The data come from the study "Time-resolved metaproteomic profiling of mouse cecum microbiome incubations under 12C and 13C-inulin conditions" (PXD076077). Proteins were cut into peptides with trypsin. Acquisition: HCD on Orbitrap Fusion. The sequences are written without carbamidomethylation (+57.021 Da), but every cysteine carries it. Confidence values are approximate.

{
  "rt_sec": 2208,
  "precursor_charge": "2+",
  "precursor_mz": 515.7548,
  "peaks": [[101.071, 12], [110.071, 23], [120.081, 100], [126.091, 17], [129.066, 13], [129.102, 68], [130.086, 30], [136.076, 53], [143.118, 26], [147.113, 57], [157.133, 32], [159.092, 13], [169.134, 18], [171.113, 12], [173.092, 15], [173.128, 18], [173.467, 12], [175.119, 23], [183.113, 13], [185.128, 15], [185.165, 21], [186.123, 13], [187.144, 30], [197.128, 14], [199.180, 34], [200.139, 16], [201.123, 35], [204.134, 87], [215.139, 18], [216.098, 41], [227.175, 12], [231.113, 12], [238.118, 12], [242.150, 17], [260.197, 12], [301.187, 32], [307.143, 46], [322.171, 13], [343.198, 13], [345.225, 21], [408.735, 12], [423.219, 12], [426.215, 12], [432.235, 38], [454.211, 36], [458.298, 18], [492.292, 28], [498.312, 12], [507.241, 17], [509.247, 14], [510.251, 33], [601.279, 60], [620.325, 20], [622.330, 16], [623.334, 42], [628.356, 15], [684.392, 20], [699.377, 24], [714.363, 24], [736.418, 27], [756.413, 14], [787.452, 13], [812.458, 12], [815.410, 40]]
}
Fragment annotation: {"120.081": "immonium F", "129.102": "y1-18", "130.086": "y1-17", "147.113": "y1", "216.098": "b2", "307.143": "y2", "454.211": "y3", "507.241": "precursor-17^2", "601.279": "y4", "714.363": "y5", "815.410": "y6"}
Call: TNTLFFCK - 99%
Modifications: only the fixed ones | Molecular formula: C47H71N11O13S | Monoisotopic mass: 1029.4954 Da | Mass error: -0.3 ppm | Explained intensity: 32% | Observed mass: 1029.495 Da | Order not shown by the fragments: T1-N2